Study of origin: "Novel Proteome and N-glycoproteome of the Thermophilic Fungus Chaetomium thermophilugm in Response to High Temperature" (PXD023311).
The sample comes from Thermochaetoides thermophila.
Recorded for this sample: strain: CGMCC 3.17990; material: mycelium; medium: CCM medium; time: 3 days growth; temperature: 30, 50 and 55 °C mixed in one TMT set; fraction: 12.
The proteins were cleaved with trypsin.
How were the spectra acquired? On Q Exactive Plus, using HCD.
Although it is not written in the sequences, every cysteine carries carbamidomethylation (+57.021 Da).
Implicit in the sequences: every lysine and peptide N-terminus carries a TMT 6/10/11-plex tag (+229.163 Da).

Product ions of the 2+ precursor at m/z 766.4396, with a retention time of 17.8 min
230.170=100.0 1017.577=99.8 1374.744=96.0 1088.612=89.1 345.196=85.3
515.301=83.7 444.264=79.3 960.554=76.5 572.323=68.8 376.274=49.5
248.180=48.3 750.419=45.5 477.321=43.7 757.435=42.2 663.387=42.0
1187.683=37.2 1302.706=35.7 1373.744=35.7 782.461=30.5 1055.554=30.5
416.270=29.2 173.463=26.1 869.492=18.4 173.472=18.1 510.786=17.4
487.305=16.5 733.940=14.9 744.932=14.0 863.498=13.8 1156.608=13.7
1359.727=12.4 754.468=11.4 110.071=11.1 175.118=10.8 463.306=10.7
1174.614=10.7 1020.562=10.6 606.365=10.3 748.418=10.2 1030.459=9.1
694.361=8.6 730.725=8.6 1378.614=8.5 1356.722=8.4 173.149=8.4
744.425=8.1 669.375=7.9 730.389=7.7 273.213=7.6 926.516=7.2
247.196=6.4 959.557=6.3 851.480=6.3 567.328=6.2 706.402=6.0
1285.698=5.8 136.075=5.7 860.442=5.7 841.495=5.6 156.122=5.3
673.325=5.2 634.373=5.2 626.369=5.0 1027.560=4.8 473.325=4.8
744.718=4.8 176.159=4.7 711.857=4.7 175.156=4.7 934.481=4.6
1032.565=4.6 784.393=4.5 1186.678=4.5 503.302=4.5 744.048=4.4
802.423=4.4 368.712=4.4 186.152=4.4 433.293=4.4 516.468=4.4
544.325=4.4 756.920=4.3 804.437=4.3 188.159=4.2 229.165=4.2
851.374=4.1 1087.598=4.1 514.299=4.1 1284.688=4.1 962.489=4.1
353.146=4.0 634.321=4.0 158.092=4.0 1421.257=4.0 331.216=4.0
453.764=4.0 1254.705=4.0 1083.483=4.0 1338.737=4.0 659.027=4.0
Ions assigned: y1+ +K 376.274, y2+ +T 477.321, y3+ +E 606.365, y4+ +G 663.387, y5+ +S 750.419, y6+ +L 863.498, y7+ +P 960.554, y8+ +G 1017.577, y9+ +A 1088.612, y10+ +V 1187.683, b1+ +D 345.196, b2+ +V 444.264, b3+ +A 515.301, b4+ +G 572.323, b5+ +P 669.375, b6+ +L 782.461, b7+ +S 869.492, b8+ +G 926.516, b9+ +E 1055.554, b10+ +T 1156.608, b7-H2O+ 851.480, a2+ 416.270, a3+ 487.305, a4+ 544.325, a6+ 754.468, a7+ 841.495, a9+ 1027.560, parent-H2O++ 757.435, intact tag 230.170
First choice: DVAGPLSGETK
Match confidence: 0.99
Runners-up: none in contention
Formula: C61[13C]8H116N14[15N]2O22
Calculated mass: 1530.8659 Da
Matched intensity: 63%
Bond coverage: 10 of 10
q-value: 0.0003
Source protein: Exocyst complex protein EXO70 (CTHT_0034090, G0S641)
Protein positions: 53-63
Taxon: Chaetomium thermophilum
Neutral mass: 1530.865 Da
Order not fixed by the main ion series: none